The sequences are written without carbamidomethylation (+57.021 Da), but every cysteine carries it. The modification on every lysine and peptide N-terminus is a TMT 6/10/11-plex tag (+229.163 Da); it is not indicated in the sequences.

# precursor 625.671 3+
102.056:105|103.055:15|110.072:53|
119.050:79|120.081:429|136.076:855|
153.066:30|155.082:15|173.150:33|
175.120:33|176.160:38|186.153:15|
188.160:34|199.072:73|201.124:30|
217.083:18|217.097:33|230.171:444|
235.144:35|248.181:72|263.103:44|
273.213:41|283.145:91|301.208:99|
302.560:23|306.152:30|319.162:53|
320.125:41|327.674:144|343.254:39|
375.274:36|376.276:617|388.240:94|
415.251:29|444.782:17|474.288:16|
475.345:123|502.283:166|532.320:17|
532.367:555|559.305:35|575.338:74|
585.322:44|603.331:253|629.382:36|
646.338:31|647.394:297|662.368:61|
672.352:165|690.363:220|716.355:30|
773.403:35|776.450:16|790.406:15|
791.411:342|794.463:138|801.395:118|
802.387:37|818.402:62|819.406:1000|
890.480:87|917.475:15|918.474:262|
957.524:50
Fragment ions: 376.276: y1+ +K, 475.345: y2+ +V, 532.367: y3+ +G, 647.394: y4+ +D, 794.463: y5+ +F, 957.524: y6+ +Y, 301.208: b1+ +A, 388.240: b2+ +S, 502.283: b3+ +N, 603.331: b4+ +T, 690.363: b5+ +S, 819.406: b6+ +E, 918.474: b7+ +V, 629.382: y4-H2O+, 776.450: y5-H2O+, 585.322: b4-H2O+, 672.352: b5-H2O+, 801.395: b6-H2O+, 802.387: b6-NH3+, 273.213: a1+, 474.288: a3+, 575.338: a4+, 662.368: a5+, 791.411: a6+, 890.480: a7+, 199.072: int. SE-H2O, 217.083: int. SE, 263.103: int. FD, 320.125: int. FDG, 102.056: immonium E, 120.081: immonium F, 136.076: immonium Y, 230.171: intact tag
Proposed peptides: {"ASNTSEVYFDGVK": "very strong, 99%"}
Chemical formula: C78[13C]8H133N17[15N]2O27
Calculated monoisotopic mass: 1873.9827 Da
Matched intensity: 85%
Cleavages seen: 12 of 12
From protein: Very long-chain specific acyl-CoA dehydrogenase, mitochondrial (Acadvl, P50544)
Residues: 305-317

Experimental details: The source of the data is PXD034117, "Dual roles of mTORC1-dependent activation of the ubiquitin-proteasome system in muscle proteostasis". The biological source of the sample is Mus musculus. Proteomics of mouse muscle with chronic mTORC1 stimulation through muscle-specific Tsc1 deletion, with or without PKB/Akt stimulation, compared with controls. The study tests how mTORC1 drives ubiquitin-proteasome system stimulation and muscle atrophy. Recorded for this sample: material: skeletal muscle. Peptides were produced with trypsin as the protease. The instrument in this experiment was Q Exactive HF.